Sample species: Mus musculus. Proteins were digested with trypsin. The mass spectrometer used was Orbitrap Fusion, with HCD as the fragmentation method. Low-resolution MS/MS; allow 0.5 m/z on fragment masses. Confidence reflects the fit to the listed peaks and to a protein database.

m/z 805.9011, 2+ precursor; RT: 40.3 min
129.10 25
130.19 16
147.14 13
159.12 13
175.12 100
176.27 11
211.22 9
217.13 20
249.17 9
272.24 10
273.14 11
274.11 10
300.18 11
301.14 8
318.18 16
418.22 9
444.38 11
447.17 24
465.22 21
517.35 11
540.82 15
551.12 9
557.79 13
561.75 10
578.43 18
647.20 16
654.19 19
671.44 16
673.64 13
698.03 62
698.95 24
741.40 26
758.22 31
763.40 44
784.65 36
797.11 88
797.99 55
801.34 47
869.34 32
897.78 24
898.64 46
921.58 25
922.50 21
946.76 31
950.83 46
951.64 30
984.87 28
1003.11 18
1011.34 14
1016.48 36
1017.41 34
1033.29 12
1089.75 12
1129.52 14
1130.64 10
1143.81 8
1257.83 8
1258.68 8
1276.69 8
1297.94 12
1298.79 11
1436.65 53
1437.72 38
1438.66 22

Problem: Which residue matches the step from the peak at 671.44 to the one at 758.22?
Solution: The spacing comes out at 86.78. That corresponds to serine (S), residue mass 87.03.

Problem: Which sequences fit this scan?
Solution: SETFIFQSPRQDR (firm)

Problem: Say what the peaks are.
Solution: 175.12 (y1), 217.13 (b2), 273.14 (y2-17), 300.18 (b3-18), 318.18 (b3), 418.22 (y3), 447.17 (b4-18), 465.22 (b4), 517.35 (y8^2), 578.43 (b5), 671.44 (y5), 698.03 (y11^2), 741.40 (y6-17), 758.22 (y6), 797.11 (precursor-18^2), 1033.29 (y8), 1129.52 (y9-17), 1130.64 (y9-17 isotope), 1276.69 (y10-17), 1436.65 (b12), 1437.72 (b12 isotope)

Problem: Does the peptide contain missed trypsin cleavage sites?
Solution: 1 missed: after R10.